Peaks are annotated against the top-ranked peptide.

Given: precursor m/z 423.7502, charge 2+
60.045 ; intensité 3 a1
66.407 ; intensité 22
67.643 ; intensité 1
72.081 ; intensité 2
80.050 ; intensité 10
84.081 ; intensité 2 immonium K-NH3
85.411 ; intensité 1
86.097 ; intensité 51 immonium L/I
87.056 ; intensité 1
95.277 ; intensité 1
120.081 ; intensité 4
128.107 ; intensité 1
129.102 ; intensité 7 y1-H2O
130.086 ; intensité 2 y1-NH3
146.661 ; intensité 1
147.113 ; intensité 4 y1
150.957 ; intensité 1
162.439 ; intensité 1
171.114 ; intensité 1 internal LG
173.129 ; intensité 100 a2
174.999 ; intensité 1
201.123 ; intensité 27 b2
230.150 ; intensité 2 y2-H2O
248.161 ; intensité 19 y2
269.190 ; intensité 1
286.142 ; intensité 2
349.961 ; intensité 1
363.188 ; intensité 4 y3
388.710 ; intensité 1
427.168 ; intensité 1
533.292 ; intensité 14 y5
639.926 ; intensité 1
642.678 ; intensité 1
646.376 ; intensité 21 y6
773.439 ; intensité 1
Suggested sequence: SLLGLDTK
Certainty: very high, 99%
Modifications: none
Theoretical neutral mass: 845.4858 Da
Error: +0.0 ppm
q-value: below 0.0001
Protein: Pyridoxal 5'-phosphate synthase subunit PdxS (pdxS, A0A060HUX4)
Protein positions: 305-312
Species: Nitrososphaera viennensis

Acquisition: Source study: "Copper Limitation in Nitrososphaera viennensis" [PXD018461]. This sample is of Nitrososphaera viennensis EN76 origin. Experimental condition: strain: EN76; material: cells; treatment: copper limitation (TETA chelator); time: 13 days; extract: TRIzol protein extract. Proteins were digested with trypsin. Instrument used: Q Exactive Plus. These are deconvoluted peaks, so an ion of higher charge, the precursor included, can appear at its 1+ m/z.